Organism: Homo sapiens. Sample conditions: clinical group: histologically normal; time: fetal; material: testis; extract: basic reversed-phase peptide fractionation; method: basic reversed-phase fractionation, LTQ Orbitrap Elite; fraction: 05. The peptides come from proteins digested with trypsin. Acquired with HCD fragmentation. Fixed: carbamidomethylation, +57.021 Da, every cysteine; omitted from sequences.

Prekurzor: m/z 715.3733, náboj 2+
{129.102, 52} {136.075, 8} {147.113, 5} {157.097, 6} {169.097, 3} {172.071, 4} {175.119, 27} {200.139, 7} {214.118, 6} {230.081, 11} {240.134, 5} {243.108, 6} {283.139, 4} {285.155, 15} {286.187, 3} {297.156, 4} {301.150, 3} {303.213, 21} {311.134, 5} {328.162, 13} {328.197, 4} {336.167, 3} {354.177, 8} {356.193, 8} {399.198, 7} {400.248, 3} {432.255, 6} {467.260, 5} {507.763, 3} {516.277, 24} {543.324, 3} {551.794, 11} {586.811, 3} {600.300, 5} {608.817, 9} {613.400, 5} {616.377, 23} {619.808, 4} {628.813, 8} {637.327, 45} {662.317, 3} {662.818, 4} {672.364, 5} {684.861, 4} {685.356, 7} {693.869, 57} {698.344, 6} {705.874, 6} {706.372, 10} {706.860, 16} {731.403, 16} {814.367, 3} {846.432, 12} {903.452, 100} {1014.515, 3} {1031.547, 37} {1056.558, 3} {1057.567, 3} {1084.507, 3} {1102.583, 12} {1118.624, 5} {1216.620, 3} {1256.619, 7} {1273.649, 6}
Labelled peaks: a1 129.102 | b1 157.097 | int GN 172.071 | y1 175.119 | int AK 200.139 | b2 214.118 | int GNA 243.108 | y2-NH3 286.187 | int KGD 301.150 | y2 303.213 | b3-NH3 311.134 | b3 328.162 | b4 399.198 | y3 432.255 | y9-NH3²⁺ 507.763 | y9²⁺ 516.277 | y10²⁺ 551.794 | y11-NH3²⁺ 600.300 | y11²⁺ 608.817 | y5 616.377 | b12-NH3²⁺ 619.808 | y12-NH3²⁺ 628.813 | y12²⁺ 637.327 | prec-H2O²⁺ 706.372 | prec-NH3²⁺ 706.860 | y6 731.403 | b8 814.367 | y7 846.432 | y8 903.452 | y9-NH3 1014.515 | y9 1031.547 | y10 1102.583 | y11 1216.620 | y12-NH3 1256.619 | y12 1273.649
Proposed peptides:
#1 (carb)-IGNAKGDDALEKR, probability 0.99
Molecular formula: C58H100N20O22; Monoisotopic mass: 1428.7321 Da; Taxon: Homo sapiens